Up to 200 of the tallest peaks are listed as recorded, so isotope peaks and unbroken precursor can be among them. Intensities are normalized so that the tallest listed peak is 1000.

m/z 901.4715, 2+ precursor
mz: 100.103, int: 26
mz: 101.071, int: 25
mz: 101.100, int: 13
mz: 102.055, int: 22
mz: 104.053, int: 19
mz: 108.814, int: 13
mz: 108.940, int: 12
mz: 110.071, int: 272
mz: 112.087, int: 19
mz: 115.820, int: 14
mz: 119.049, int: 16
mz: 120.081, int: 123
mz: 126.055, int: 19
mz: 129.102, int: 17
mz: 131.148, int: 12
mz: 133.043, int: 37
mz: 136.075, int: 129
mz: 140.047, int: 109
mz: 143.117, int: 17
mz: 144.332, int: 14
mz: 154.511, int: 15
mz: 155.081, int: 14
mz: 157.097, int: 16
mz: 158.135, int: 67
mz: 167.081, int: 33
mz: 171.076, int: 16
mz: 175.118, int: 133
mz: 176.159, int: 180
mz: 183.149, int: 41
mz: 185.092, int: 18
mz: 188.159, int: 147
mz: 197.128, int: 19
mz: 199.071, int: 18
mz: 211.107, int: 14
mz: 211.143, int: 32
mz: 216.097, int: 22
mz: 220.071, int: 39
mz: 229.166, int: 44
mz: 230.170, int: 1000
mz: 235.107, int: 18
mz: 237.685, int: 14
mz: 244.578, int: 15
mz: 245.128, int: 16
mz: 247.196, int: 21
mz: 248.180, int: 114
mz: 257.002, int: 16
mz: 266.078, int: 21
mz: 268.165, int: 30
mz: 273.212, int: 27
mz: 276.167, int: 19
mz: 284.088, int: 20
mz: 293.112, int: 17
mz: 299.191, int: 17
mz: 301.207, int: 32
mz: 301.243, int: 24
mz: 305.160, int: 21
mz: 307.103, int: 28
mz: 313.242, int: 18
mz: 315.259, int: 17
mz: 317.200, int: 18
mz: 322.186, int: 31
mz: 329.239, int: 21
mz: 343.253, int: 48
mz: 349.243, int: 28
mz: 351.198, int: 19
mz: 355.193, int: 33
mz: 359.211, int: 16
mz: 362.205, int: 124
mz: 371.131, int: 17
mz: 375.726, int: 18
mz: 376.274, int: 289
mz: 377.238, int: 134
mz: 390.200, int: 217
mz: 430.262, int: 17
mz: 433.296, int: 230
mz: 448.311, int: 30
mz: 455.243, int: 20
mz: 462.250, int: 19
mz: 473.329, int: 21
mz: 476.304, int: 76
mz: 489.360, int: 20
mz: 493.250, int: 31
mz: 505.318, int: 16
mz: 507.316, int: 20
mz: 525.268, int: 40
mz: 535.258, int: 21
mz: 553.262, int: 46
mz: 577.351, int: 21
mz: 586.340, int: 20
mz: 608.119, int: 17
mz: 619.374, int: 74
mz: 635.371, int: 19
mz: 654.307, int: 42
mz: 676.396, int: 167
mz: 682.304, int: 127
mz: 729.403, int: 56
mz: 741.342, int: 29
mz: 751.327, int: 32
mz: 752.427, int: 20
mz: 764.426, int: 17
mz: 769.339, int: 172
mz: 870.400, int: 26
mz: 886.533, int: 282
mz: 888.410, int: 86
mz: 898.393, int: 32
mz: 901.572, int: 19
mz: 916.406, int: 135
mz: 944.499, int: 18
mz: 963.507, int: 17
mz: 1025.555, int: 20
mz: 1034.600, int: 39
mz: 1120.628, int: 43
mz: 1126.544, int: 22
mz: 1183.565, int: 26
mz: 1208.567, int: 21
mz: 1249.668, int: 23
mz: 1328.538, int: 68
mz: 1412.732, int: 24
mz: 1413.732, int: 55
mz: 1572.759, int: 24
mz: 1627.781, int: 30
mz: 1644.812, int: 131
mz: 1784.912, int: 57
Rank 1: [+229.1629]-C[+57.0215]YESFPLGWGK[+229.1629] - 0.99
Modifications: a TMT 6/10/11-plex tag on the N-terminus, carbamidomethylation on C1 and a TMT 6/10/11-plex tag on K11
Formula: C79[13C]8H126N16[15N]2O21S
Calculated monoisotopic mass: 1800.9275 Da
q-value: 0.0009
From protein: Katanin p80 WD40 repeat-containing subunit B1 (KATNB1, A7SV12)
Protein positions: 262-272
Order not fixed by the main ion series: P6-L7
Annotation:
ion	m/z
whole tag	230.170
y1	376.274
y6	886.533
y2	433.296
b1	390.200
b4	769.339
y4	676.396
b5	916.406
imm(Y)	136.075
b3	682.304
a1	362.205
imm(F)	120.081
a5	888.410
y3	619.374
b2	553.262
y8	1120.628
a3	654.307
a2	525.268
imm(C(cam))	133.043
b4-18	751.327
b5-18	898.393
internal PLG	268.165
a4	741.342
b8	1183.565
y10	1412.732
y9	1249.668
b7	1126.544
imm(E)	102.055
reporter	131.148

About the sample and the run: This one is from Nematostella vectensis. Sample details: material: decellularized mesoglea (extracellular matrix). Proteins were digested with trypsin. Recorded on Q Exactive.